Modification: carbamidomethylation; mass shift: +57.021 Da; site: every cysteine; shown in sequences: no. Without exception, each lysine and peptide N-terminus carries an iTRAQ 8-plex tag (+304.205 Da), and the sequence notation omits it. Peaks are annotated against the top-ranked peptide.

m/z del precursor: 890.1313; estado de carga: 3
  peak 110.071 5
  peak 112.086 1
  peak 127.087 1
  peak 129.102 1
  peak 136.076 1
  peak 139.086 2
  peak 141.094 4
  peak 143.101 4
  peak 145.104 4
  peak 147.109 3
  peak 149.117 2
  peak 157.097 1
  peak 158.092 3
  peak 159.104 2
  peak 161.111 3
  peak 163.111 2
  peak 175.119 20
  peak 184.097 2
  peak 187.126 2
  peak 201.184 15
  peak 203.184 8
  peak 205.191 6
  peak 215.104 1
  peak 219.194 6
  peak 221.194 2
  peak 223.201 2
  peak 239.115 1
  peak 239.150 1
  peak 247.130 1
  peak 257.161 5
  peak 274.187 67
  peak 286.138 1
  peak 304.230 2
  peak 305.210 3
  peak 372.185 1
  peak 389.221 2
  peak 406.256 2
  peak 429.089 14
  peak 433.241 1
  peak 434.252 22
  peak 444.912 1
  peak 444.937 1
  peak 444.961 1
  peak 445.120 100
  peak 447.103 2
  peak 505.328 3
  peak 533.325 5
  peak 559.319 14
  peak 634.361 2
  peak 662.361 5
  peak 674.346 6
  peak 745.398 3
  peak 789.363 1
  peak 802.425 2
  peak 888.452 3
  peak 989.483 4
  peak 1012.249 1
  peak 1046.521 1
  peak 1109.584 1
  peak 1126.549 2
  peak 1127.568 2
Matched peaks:
mz,ion
175.119,y1
274.187,y2
389.221,y3
559.319,y5
674.346,y6
789.363,y7
888.452,y8
989.483,y9
1126.549,y10
434.252,b1
533.325,b2
662.361,b3
158.092,y1-NH3
257.161,y2-NH3
372.185,y3-NH3
1109.584,y17-NH3^2+
745.398,b4-CH4SO
802.425,b5-CH4SO
1046.521,b13-H2O^2+
406.256,a1
505.328,a2
634.361,a3
215.104,VD internal
239.115,HT internal
286.138,DGL internal
110.071,imm. H
112.086,imm. R-NH3
305.210,whole tag
1127.568,y10 13C
Proposed sequence: EVEM[Oxidation]GPFKHTVDDGLDVR, probability 0.99
Chemical formula: C102[13C]14H186N30[15N]2O37S; Calculated mass: 2667.3788 Da; Precursor mass error: -2.5 ppm; Share of listed intensity explained: 49%; From protein: Cullin-associated NEDD8-dissociated protein 2 (Cand2, Q9R0L4); Residues: 1107-1124; Precursor neutral mass: 2667.372 Da

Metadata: Organism: Rattus rattus. The sample: material: INS-1E insulinoma cells; strain: INS-1E. The sample was digested using trypsin. The spectra come from LTQ Orbitrap Velos, and fragmentation was by HCD.